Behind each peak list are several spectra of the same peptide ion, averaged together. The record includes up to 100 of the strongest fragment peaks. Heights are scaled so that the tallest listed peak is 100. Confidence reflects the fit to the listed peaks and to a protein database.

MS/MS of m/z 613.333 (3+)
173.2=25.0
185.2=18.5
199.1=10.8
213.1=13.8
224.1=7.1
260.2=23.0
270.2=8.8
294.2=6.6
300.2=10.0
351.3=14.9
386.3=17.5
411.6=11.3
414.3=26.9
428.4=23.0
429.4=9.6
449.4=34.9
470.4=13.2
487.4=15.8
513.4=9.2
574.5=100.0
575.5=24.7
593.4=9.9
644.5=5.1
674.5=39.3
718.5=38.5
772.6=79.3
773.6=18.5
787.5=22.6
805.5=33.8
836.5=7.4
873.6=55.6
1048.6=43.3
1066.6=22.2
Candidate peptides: {"VLHVGPDSC(+57.02)TVVSNLLK": "high"}
Modifications: carbamidomethylation on C9
Intensity explained: 70%
Bonds covered: 9 of 16
Residues whose order the peaks leave open: V1-L2, H3-V4, G5-D7, N14-L15, L16-K17
Fragment ions:
260.2	y2
487.4	y4
574.5	y5
772.6	y7
873.6	y8
213.1	b2
449.4	b4
718.5	b7
805.5	b8
1066.6	b10
470.4	y4-NH3
428.4	y8-H2O²⁺
787.5	b8-H2O
1048.6	b10-H2O
185.2	a2
773.6	y7 iso1

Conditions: The specimen is from Zea mays. Which fragmentation method? HCD. Fragments were measured at unit resolution, so match them within 0.5 m/z.